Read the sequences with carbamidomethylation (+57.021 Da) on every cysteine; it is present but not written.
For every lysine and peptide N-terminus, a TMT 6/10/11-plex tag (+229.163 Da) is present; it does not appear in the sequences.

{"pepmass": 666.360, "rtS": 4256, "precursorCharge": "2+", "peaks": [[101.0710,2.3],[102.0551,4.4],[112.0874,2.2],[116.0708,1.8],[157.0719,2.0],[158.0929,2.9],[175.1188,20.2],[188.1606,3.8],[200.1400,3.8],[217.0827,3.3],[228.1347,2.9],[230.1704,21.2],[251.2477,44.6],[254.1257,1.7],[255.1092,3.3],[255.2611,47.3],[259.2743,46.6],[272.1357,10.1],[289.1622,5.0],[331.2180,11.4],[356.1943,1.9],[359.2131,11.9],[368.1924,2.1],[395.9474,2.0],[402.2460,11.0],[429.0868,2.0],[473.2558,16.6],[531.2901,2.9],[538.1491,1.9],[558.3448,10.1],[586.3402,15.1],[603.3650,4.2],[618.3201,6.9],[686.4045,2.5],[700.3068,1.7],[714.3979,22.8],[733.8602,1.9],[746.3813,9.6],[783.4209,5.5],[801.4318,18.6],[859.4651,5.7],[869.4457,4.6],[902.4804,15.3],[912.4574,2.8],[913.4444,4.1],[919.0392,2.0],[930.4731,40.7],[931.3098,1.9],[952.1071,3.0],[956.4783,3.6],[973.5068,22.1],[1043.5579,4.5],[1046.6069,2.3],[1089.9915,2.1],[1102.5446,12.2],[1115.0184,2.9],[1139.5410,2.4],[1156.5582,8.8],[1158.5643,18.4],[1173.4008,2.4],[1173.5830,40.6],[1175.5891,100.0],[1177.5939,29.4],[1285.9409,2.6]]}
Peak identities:
175.1188,y1
289.1622,y2
402.2460,y3
531.2901,y4
618.3201,y5
746.3813,y6
859.4651,y7
973.5068,y8
359.2131,b1
473.2558,b2
586.3402,b3
714.3979,b4
801.4318,b5
930.4731,b6
1043.5579,b7
158.0929,y1-NH3
272.1357,y2-NH3
956.4783,y8-NH3
783.4209,b5-H2O
912.4574,b6-H2O
913.4444,b6-NH3
331.2180,a1
558.3448,a3
686.4045,a4
902.4804,a6
356.1943,int NLQ
101.0710,imm(Q)
102.0551,imm(E)
112.0874,imm(R-NH3)
230.1704,cleaved tag
Call: ENLQSEINR (0.99)
Mods: only the fixed ones
Formula: C52[13C]4H95N16[15N]O20
Monoisotopic mass: 1330.7044 Da
Intensity explained: 43%
Protein match: Rootletin (MGAL_10B030738, A0A8B6DTX0)
Protein positions: 981-989
Taxon: Mytilus galloprovincialis
Observed mass: 1330.705 Da

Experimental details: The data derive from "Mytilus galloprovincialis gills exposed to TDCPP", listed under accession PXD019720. Source species: Mytilus galloprovincialis. Recorded for this sample: run type: fraction series; material: gills; mixed conditions: control, solvent control (acetone) and TDCPP 10 µg/L at 7 and 28 days; extract: high pH reversed-phase peptide fraction; fraction: fraction 1. Protein digestion was performed with trypsin. The instrument was LTQ Orbitrap Elite.